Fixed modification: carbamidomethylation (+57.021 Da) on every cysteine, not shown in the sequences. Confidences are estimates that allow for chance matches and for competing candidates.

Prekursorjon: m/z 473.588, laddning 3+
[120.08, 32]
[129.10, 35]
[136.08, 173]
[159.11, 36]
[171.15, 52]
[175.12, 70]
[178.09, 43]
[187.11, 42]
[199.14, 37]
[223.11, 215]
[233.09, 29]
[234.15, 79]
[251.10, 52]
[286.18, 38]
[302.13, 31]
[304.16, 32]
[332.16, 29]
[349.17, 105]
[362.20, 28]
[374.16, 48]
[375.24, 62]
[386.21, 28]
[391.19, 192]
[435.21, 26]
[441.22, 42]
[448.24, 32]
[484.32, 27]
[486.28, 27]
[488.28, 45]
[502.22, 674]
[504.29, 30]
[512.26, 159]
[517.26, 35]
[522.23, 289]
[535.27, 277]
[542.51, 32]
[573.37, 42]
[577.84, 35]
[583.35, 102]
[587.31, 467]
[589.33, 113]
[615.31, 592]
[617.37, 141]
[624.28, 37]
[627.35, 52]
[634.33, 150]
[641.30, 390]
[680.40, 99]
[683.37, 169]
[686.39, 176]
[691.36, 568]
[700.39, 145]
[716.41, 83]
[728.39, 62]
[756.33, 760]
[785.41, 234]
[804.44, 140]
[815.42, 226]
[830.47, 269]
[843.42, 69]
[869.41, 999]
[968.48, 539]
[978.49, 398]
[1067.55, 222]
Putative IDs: {"RGCQLLGVSVDSK": "confident"}
Modified residues: only the fixed ones; Elemental formula: C58H103N19O20S; Calculated monoisotopic mass: 1417.7347 Da; Intensity explained: 35%; Bond coverage: 9 of 12; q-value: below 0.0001; From protein: Peroxiredoxin (BN1205_006520, A0A0F7V741); Order not fixed by the main ion series: R1-C3, S12-K13
Peak annotations: 502.22 = b4, 615.31 = b5, 691.36 = y7, 587.31 = a5, 535.27 = y5, 785.41 = b7, 634.33 = y6, 700.39 = a6, 804.44 = y8, 349.17 = y3, 234.15 = y2, 728.39 = b6, 374.16 = b3, 286.18 = int VSV, 129.10 = y1-H2O, 517.26 = y5-H2O, 448.24 = y4, 302.13 = int SVD

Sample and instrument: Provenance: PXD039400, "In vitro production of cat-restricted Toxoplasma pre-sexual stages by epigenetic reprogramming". The study covers Homo sapiens and Toxoplasma gondii RH. Sample details: strain: RH AP2XII-1 mAID / AP2XI-2 mAID; material: infected human foreskin fibroblast cells; genotype: AP2XII-1 and AP2XI-2 conditional double knockdown (auxin-inducible degron); treatment: indole-3-acetic acid (AP2 depletion); time: 48 h; medium: DMEM with 10% fetal bovine serum. Enzyme used for proteolysis: trypsin. The mass spectrometer used for acquisition was Q Exactive HF.